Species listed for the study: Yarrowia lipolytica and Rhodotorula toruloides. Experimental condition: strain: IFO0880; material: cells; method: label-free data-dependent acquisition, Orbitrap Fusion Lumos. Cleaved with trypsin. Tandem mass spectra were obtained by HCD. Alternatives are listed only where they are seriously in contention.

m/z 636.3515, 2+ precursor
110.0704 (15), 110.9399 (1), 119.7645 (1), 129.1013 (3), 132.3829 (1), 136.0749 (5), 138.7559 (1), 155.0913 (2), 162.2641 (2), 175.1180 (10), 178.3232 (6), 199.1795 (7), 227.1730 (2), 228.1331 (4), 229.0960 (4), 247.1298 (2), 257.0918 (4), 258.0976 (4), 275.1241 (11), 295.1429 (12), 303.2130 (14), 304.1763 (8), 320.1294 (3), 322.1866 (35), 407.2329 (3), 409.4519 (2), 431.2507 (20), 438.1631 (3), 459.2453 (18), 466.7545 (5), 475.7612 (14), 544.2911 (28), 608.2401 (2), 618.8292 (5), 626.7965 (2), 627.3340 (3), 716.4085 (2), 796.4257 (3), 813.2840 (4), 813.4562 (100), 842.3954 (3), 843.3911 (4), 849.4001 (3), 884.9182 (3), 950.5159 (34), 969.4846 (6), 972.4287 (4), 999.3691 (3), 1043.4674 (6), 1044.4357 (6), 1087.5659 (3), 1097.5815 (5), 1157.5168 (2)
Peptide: AIHHPNVAEKR
Confidence: 99%
Theoretical neutral mass: 1270.6895 Da
Precursor mass error: -0.8 ppm
Bond coverage: 6 of 10
Precursor neutral mass: 1270.688 Da
Cleavage: one end was not made by the enzyme
Order taken from the database: A1-I2, N6-E9
Marked peaks: 110.0704 = H immonium; 175.1180 = y(1); 247.1298 = int. HH-CO; 275.1241 = int. HH; 303.2130 = y(2); 304.1763 = b(3)-H2O; 322.1866 = b(3); 407.2329 = y(7)++; 431.2507 = a(4); 459.2453 = b(4); 466.7545 = y(8)-H2O++; 475.7612 = y(8)++; 544.2911 = y(9)++; 716.4085 = y(6); 796.4257 = y(7)-NH3; 813.4562 = y(7); 950.5159 = y(8); 969.4846 = b(9); 1087.5659 = y(9); 1097.5815 = b(10)